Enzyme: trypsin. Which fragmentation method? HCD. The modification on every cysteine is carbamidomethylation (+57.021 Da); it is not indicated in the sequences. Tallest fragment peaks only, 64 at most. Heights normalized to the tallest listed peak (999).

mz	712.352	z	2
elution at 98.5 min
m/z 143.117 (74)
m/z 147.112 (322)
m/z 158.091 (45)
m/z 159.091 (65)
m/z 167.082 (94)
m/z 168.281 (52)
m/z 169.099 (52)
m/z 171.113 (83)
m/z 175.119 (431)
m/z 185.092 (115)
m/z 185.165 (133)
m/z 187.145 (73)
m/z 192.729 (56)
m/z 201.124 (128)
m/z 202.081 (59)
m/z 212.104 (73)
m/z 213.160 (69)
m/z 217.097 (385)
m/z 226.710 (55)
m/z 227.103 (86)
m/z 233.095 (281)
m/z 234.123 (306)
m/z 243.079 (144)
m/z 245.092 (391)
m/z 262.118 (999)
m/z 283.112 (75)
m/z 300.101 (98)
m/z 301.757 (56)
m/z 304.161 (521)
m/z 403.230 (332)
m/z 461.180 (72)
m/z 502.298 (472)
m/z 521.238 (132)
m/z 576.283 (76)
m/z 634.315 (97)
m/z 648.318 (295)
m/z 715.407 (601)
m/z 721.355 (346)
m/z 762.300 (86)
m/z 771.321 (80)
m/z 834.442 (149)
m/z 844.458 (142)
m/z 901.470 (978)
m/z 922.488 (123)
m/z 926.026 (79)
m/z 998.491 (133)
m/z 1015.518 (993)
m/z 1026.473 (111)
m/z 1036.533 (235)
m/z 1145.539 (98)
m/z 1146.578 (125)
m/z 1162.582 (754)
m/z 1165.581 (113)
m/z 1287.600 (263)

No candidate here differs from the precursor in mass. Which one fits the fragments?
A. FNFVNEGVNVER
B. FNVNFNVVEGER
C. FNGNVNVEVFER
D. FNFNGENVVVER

FNFNGENVVVER (D).

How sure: 0.99
Assignments: 262.118 -> b2; 1015.518 -> y9; 901.470 -> y8; 1162.582 -> y10; 715.407 -> y6; 304.161 -> y2; 502.298 -> y4; 175.119 -> y1; 245.092 -> b2-NH3; 403.230 -> y3; 234.123 -> a2; 844.458 -> y7; 998.491 -> y9-NH3; 158.091 -> y1-NH3